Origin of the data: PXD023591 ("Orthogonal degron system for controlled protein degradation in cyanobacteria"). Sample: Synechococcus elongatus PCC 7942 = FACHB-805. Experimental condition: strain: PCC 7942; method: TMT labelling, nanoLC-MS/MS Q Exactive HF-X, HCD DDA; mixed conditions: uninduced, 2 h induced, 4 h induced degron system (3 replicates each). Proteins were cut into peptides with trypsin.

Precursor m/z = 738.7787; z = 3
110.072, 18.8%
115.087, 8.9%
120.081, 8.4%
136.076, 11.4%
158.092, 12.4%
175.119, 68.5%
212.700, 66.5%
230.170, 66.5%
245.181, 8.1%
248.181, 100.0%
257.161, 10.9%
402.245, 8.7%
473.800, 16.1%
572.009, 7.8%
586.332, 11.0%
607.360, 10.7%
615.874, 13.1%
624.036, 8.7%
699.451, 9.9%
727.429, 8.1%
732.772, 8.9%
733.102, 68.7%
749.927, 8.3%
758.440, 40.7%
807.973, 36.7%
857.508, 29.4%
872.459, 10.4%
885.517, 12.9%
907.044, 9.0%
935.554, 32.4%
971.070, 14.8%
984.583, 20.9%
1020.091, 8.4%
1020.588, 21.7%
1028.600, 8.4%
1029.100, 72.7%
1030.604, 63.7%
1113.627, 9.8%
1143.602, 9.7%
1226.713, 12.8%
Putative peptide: [TMT6plex]-K[TMT6plex]MNRLEVGEVVVGAVR 99%
Elemental formula: C91[13C]8H174N26[15N]2O26S
Monoisotopic mass: 2213.3084 Da
Error: +2.7 ppm
Bond coverage: 11 of 15
Protein: Small ribosomal subunit protein bS1 (rpsA, P46228)
Observed mass: 2213.314 Da
Stretches of unproven order: K1-R4, G8-E9
Fragment assignments:
175.119,y1
402.245,y4
699.451,y7
885.517,y9
984.583,y10
1113.627,y11
1226.713,y12
615.874,b6²⁺
758.440,b9²⁺
807.973,b10²⁺
857.508,b11²⁺
907.044,b12²⁺
935.554,b13²⁺
971.070,b14²⁺
158.092,y1-NH3
257.161,y2-NH3
607.360,b6-NH3²⁺
749.927,b9-NH3²⁺
732.772,precursor-H2O³⁺
733.102,precursor-NH3³⁺
230.170,cleaved tag